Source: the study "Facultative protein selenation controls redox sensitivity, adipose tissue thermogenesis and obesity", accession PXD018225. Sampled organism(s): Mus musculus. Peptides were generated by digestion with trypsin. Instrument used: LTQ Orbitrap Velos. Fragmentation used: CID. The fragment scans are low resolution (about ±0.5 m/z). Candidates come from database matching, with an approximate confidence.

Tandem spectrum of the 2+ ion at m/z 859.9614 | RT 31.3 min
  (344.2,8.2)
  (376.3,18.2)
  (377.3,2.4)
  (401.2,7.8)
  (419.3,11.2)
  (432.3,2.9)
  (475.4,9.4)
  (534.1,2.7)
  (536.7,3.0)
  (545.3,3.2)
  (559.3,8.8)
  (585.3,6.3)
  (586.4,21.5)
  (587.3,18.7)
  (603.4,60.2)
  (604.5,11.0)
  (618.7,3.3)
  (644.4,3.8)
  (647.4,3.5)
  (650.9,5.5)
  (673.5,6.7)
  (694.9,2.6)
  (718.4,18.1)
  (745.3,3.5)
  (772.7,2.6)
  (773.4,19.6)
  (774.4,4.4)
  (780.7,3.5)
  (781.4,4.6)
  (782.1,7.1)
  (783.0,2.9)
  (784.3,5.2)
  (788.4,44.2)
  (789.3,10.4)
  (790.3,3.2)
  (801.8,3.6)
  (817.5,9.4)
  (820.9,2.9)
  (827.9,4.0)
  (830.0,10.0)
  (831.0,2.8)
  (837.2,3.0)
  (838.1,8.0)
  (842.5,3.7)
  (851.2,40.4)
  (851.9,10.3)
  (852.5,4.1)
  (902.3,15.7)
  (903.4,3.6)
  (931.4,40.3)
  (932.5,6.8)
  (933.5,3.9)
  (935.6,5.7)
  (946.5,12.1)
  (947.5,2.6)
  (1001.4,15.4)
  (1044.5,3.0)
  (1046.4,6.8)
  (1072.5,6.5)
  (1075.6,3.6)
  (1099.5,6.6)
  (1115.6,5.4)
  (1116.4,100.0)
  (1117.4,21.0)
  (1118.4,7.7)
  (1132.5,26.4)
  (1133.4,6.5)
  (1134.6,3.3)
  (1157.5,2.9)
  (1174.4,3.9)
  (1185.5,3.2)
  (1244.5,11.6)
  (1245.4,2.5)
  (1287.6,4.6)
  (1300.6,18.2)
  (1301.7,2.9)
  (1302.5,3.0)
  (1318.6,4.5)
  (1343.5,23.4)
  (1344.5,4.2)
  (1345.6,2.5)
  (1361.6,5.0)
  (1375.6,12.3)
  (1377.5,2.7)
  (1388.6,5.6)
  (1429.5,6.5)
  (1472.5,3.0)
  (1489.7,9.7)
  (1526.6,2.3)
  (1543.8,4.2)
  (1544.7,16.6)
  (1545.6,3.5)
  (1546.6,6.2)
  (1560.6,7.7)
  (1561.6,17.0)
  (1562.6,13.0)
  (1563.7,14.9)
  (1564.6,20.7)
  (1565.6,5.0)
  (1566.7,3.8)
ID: (tmt)-NGWGEEVDQVK(tmt) - confident
Formula: C70[13C]8H121N17[15N]2O24 | Organism: Mus musculus | Measured neutral mass: 1717.908 Da
Fragment matches: b(1) (344.2) | y(1) (376.3) | y(1) iso1 (377.3) | b(2) (401.2) | y(2) (475.4) | a(3) (559.3) | y(3)-H2O (585.3) | y(3)-NH3 (586.4) | y(3) (603.4) | y(3) iso1 (604.5) | b(4) (644.4) | y(4) (718.4) | a(5) (745.3) | b(5) (773.4) | b(5) iso1 (774.4) | y(5) (817.5) | parent-H2O++ (851.2) | parent-NH3++ (851.9) | b(6) (902.3) | b(6) iso1 (903.4) | y(6) (946.5) | y(6) iso1 (947.5) | b(7) (1001.4) | y(7) (1075.6) | b(8)-NH3 (1099.5) | y(8)-NH3 (1115.6) | b(8) (1116.4) | b(8) iso1 (1117.4) | y(8) (1132.5) | y(8) iso1 (1133.4) | b(9) (1244.5) | b(9) iso1 (1245.4) | y(9)-H2O (1300.6) | y(9) (1318.6) | b(10) (1343.5) | b(10) iso1 (1344.5) | y(10) (1375.6)